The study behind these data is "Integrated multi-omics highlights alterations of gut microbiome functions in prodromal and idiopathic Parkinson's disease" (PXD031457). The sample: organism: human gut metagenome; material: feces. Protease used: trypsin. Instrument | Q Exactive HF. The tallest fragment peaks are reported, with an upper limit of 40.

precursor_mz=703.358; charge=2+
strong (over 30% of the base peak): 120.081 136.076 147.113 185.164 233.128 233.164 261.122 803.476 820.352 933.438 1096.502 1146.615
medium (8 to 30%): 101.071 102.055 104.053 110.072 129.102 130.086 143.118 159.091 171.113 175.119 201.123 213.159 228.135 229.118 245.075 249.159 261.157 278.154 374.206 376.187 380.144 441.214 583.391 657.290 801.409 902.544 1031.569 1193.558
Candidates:
  LVPYLYSEYMK [near certain, 99%]
Mods: none
Formula: C68H100N12O18S
Calculated mass: 1404.6999 Da
Intensity explained: 59%
Backbone bonds with an ion: 8 of 10
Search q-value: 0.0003
Neutral mass: 1404.701 Da
Ion assignments: 102.055 [immonium E] | 104.053 [immonium M] | 129.102 [y(1)-H2O] | 130.086 [y(1)-NH3] | 136.076 [immonium Y] | 147.113 [y(1)] | 185.164 [a(2)] | 213.159 [b(2)] | 233.128 [int. PY-CO] | 261.122 [int. PY] | 278.154 [y(2)] | 374.206 [int. PYL] | 380.144 [int. YSE] | 441.214 [y(3)] | 657.290 [y(5)] | 820.352 [y(6)] | 933.438 [y(7)] | 1096.502 [y(8)] | 1193.558 [y(9)]